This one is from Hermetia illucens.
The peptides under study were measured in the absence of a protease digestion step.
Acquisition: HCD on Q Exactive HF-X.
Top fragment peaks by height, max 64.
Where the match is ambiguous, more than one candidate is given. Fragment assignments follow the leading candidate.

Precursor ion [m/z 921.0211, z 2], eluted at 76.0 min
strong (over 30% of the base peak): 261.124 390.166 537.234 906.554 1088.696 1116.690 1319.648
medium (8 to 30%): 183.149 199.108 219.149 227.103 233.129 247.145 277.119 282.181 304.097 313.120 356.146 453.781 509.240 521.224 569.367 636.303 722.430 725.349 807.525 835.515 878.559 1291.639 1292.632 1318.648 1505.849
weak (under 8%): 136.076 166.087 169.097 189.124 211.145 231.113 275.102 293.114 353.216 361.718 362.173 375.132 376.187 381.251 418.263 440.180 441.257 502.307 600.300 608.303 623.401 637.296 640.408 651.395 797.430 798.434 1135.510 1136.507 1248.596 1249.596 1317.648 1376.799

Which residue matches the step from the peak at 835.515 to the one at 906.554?
The two peaks differ by 71.039; this matches alanine (A), residue mass 71.037.

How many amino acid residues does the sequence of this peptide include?
The peptide has 17 residues.

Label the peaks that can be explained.
* 136.076 = imm(Y)
* 189.124 = y2
* 282.181 = PIA internal
* 353.216 = ALAP internal
* 376.187 = EFV internal
* 390.166 = PYE internal
* 418.263 = b8^2
* 440.180 = YEF internal
* 441.257 = b4
* 453.781 = b9^2
* 502.307 = b10^2
* 537.234 = PYEF internal
* 600.300 = PIPYE internal
* 623.401 = a6
* 636.303 = PYEFV internal
* 651.395 = b6
* 722.430 = b7
* 725.349 = y6
* 807.525 = a8
* 835.515 = b8
* 878.559 = a9
* 906.554 = b9
* 1088.696 = a11
* 1116.690 = b11
* 1376.799 = b13
* 1505.849 = b14

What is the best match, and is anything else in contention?
1. RIGNPIALAPIPYEFVA	confident
Looks chimeric with: DGMAFPPRFDLAPEEF (2+), giving y1 166.087, b3 304.097, b4 375.132, y4 521.224, y11 1317.648